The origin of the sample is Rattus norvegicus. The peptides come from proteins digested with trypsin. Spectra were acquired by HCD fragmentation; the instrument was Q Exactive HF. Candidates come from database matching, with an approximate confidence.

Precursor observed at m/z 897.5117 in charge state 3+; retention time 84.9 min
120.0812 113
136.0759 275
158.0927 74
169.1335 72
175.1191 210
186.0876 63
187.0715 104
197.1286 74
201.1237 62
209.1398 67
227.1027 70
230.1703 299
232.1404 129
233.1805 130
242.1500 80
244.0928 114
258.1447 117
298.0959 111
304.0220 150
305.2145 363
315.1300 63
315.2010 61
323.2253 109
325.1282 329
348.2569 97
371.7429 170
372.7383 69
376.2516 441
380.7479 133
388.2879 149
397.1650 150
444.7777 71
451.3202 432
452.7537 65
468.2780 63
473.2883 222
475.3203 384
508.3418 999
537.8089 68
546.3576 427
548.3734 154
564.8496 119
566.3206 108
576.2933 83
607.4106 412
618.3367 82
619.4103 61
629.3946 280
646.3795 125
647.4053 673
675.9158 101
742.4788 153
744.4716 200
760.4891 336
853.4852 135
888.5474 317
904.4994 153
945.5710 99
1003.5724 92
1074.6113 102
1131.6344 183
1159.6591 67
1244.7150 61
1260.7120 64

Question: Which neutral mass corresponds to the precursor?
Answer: The m/z less the proton mass (1.00728), all multiplied by 3, is 2689.513 Da.

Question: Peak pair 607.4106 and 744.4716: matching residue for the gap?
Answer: They sit 137.0610 apart, and that matches histidine (H) (residue mass 137.0589).

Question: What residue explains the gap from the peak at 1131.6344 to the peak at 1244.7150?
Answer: With a residue mass of 113.0841, leucine or isoleucine (L/I) matches the gap of 113.0806.

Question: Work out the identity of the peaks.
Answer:
m/z 451.32: y1 +K(+304.21)
m/z 508.34: y2 +G
m/z 607.41: y3 +V
m/z 744.47: y4 +H
m/z 372.74: y4^2+
m/z 904.50: y5 +C(+57.02)
m/z 452.75: y5^2+
m/z 1003.57: y6 +V
m/z 1159.66: y8 +GV
m/z 1260.71: y9 +T
m/z 376.25: b1 +(+304.21)-A
m/z 475.32: b2 +V
m/z 546.36: b3 +A
m/z 647.41: b4 +T
m/z 760.49: b5 +L
m/z 888.55: b6 +Q
m/z 945.57: b7 +G
m/z 1074.61: b8 +E
m/z 1131.63: b9 +G
m/z 1244.72: b10 +L
m/z 629.39: b4-H2O
m/z 742.48: b5-H2O
m/z 348.26: a1
m/z 619.41: a4
m/z 158.09: int QG-CO
m/z 186.09: int QG
m/z 187.07: int GE
m/z 201.12: int LS
m/z 242.15: int LQ
m/z 244.09: int GEG
m/z 258.14: int GLS
m/z 298.10: int C(+57.02)H
m/z 315.13: int QGE
m/z 397.17: int VC(+57.02)H
m/z 305.21: cleaved tag

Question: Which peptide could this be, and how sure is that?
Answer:
* (+304.21)-AVATLQGEGLSVTGVVC(+57.02)HVGK(+304.21) - firm, 99%